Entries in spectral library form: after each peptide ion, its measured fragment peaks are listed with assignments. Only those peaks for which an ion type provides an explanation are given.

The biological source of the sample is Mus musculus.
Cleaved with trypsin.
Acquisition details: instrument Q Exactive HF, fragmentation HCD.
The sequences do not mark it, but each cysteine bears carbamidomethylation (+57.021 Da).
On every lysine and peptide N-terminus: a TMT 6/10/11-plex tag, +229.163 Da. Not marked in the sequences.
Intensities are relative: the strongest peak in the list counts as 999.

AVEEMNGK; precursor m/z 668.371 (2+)
229.119 32 VE internal
230.170 999 whole tag
273.212 205 a1
301.207 393 b1
358.161 21 VEE internal
372.280 107 a2
376.275 111 y1
400.275 171 b2
433.297 152 y2
501.323 53 a3
529.318 187 b3
547.340 128 y3
630.367 85 a4
658.361 243 b4
678.382 105 y4
761.408 31 a5
789.403 99 b5
807.424 76 y5
903.445 73 b6
918.455 17 y6-18
936.465 85 y6
960.466 33 b7
1035.536 58 y7
Chance of being right: 99%

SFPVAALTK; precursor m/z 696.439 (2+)
120.081 93 immonium F
230.171 999 whole tag
268.166 86 PVA internal
289.207 93 a1
317.202 480 b1
339.202 152 PVAA internal
376.276 210 y1
436.276 270 a2
446.261 52 b2-18
464.271 260 b2
477.324 170 y2
561.327 43 b3
590.409 81 y3
660.392 82 b4
661.445 40 y4
731.429 171 b5
732.482 182 y5
802.465 170 b6
915.550 62 b7
928.603 142 y7
Chance of being right: 99%

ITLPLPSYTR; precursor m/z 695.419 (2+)
136.076 184 immonium Y
157.097 47 PS-28 internal
158.092 84 y1-17
167.081 54 PS-18 internal
175.119 313 y1
183.149 94 LP-28 internal
185.092 98 PS internal
187.144 37 TL-28 internal
211.144 78 LP internal
215.139 19 TL internal
230.170 999 whole tag
237.124 19 YT-28 internal
259.140 85 y2-17
265.118 51 YT internal
276.167 37 y2
315.259 250 a1
330.145 93 PSY-18 internal
343.254 270 b1
348.155 70 PSY internal
395.229 34 PLPS internal
416.307 42 a2
422.203 82 y3-17
426.291 49 b2-18
444.302 346 b2
449.203 54 PSYT internal
526.263 18 y4
529.392 71 a3
539.376 53 b3-18
557.386 403 b3
606.288 202 y5-17
623.315 138 y5
654.440 42 b4
739.527 41 a5
767.524 170 b5
816.424 60 y7-17
833.452 252 y7
946.537 74 y8
1047.585 194 y9
Chance of being right: 99%

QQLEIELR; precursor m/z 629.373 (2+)
158.093 332 y1-17
175.119 999 y1
215.139 117 LE-28 internal
225.124 93 LE-18 internal
230.171 925 whole tag
242.150 93 QL internal
243.134 228 LE internal
271.177 224 y2-17
288.203 947 y2
330.234 220 a1
353.182 72 QLE-18 internal
358.229 446 b1
371.193 112 QLE internal
417.246 80 y3
458.294 73 a2
486.288 478 b2
530.330 239 y4
571.378 133 a3
599.372 291 b3
659.373 32 y5
700.420 146 a4
711.390 54 b4-17
728.415 926 b4
772.456 95 y6
813.503 28 a5
841.500 198 b5
883.488 62 y7-17
900.513 86 y7
970.542 134 b6
Chance of being right: 99%

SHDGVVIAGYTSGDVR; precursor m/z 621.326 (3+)
136.076 290 immonium Y
157.133 24 IA-28 internal
158.093 104 y1-17
175.119 362 y1
185.129 26 IA internal
227.634 83 b2^2
230.170 594 whole tag
242.150 25 IAG internal
257.161 113 y2-17
260.088 89 SGD internal
274.187 999 y2
285.148 251 b3^2
313.658 569 b4^2
317.202 60 b1
322.139 24 GYT internal
361.135 31 TSGD internal
363.193 144 b5^2
412.727 35 b6^2
454.262 128 b2
533.268 35 y5
569.288 252 b3
626.310 436 b4
634.315 67 y6
697.384 249 a5
725.379 267 b5
824.447 82 b6
854.401 140 y8
925.437 159 y9
1038.522 24 y10
1039.526 28 y10 M+1
Chance of being right: 99%

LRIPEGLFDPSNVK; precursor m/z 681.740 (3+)
120.081 833 immonium F
157.097 143 PS-28 internal
167.082 68 PS-18 internal
185.092 175 PS internal
199.108 62 PE-28 internal
213.087 69 DP internal
227.103 136 PE internal
230.170 958 whole tag
250.181 159 b2^2
263.102 56 FD internal
281.124 100 PSN-18 internal
284.124 159 PEG internal
299.135 210 PSN internal
300.118 62 DPS internal
343.254 120 b1
376.275 999 y1
398.203 63 PSNV internal
419.771 103 b5^2
448.281 239 b6^2
457.333 215 y2-18
475.344 418 y2
482.328 379 b2-17
499.355 260 b2
504.822 122 b7^2
572.360 61 y3-17
578.358 55 b8^2
578.859 79 b8^2 M+1
584.444 91 a3
589.387 383 y3
595.413 531 b3-17
612.440 71 b3
635.871 500 b9^2
636.373 523 b9^2 M+1
676.419 528 y4
773.472 836 y5
810.540 58 a5
821.507 85 b5-17
838.534 124 b5
878.529 269 b6-17
888.498 57 y6
895.556 191 b6
980.645 290 a7
991.614 73 b7-17
1008.640 130 b7
1270.735 255 b9
1271.738 345 b9 M+1
Chance of being right: 99%